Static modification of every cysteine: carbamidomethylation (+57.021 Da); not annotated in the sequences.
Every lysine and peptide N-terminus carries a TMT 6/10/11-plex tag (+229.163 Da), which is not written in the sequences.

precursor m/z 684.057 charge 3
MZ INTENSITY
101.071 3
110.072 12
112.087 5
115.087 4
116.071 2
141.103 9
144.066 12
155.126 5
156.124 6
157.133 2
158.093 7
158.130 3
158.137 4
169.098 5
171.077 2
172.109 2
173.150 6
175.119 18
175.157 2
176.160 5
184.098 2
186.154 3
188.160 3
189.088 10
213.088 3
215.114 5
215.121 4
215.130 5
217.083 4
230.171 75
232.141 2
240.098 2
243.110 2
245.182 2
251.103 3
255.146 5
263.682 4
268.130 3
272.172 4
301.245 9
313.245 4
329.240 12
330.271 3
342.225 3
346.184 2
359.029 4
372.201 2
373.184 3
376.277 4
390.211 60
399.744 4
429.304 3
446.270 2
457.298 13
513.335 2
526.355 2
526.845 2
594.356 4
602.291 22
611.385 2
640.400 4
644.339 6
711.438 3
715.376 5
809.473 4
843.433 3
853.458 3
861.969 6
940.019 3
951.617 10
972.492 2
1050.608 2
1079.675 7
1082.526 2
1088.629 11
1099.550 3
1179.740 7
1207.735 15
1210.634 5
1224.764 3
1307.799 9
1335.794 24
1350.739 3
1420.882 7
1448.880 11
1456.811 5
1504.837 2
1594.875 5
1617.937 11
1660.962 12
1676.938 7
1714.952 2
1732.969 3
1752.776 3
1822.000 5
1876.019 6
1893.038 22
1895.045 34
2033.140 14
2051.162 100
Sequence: VQHKQQQLPDGTGR, 99%
Modified residues: only the fixed ones | Chemical formula: C82[13C]8H150N26[15N]2O26 | Calculated monoisotopic mass: 2049.1485 Da | Explained intensity: 47% | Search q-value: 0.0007
Annotation: 230.17: cleaved tag, 390.21: y(4)+, 1335.79: b(7)+, 602.29: y(6)+, 175.12: y(1)+, 1207.74: b(6)+, 457.30: b(2)+, 329.24: b(1)+, 1660.96: b(10)+, 110.07: imm H, 1448.88: b(8)+, 951.62: b(4)+, 301.25: a(1)+, 1307.80: a(7)+, 1079.68: b(5)+, 158.09: y(1)-NH3+, 1179.74: a(6)+, 1420.88: a(8)+, 1456.81: y(11)+, 215.11: y(2)-NH3+, 112.09: imm R-NH3, 715.38: y(7)+, 594.36: b(3)+, 101.07: imm Q, 843.43: y(8)+, 429.30: a(2)+, 1099.55: y(10)+, 373.18: y(4)-NH3+, 1082.53: y(10)-NH3+, 372.20: y(4)-H2O+, 232.14: y(2)+

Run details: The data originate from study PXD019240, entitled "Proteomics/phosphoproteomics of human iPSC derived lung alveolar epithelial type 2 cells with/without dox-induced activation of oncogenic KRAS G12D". The biological source of the sample is Homo sapiens. The sample: strain: iPSC line with NKX2-1 GFP and SFTPC tdTomato reporters; material: iPSC-derived alveolar epithelial type 2 cells; genotype: doxycycline-inducible KRAS G12D in AAVS1; extract: whole proteome; tmt mix: doxycycline vs vehicle. The protease here was trypsin. Instrument | Q Exactive HF-X. Multiply charged fragments may be listed at their singly charged m/z, since the data were charge-deconvoluted.